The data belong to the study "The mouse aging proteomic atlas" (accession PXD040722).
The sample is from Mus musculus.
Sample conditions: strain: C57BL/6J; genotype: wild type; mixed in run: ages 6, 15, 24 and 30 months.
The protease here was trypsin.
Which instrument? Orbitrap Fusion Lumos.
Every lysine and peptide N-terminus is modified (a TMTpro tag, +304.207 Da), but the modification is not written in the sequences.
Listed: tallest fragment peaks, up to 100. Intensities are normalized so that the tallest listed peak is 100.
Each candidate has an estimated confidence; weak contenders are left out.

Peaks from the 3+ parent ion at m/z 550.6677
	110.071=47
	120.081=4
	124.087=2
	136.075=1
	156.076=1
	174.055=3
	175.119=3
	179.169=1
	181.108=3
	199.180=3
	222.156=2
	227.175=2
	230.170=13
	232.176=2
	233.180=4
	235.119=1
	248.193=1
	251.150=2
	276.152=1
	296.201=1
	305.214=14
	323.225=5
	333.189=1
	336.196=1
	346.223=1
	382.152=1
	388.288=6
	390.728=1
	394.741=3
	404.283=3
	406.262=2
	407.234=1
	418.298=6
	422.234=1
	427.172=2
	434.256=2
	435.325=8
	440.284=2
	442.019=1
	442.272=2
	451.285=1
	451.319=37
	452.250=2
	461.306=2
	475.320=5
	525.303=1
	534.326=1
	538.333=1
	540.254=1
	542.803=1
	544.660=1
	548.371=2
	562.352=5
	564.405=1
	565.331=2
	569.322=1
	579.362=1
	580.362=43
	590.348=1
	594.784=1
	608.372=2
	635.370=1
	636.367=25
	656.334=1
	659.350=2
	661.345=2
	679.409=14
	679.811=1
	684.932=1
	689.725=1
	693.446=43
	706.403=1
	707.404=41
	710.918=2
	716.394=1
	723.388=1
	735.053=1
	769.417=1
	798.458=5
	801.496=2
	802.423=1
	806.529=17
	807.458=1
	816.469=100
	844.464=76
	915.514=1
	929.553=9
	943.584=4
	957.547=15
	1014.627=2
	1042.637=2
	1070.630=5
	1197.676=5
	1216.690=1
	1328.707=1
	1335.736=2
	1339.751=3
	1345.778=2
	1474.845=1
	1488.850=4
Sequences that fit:
* LW(+31.99)AHLIEK 90%
Molecular formula: C65[13C]14H126N14[15N]4O19
Precursor mass error: +0.9 ppm
Share of listed intensity explained: 76%
Bonds covered: 7 of 7
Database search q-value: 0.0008
Ion assignments:
imm H 110.071
internal-LI-CO 199.180
internal-LI 227.175
internal-HL 251.150
cleaved tag 305.214
b1 418.298
internal-W(+31.99)AH 427.172
y1 451.319
internal-W(+31.99)AHL 540.254
precursor-H2O^3+ 544.660
y2-H2O 562.352
y2 580.362
a2 608.372
b2 636.367
a3 679.409
y3 693.446
b3 707.404
y4 806.529
a4 816.469
b4 844.464
a5 929.553
y5 943.584
b5 957.547
y6 1014.627
a6 1042.637
b6 1070.630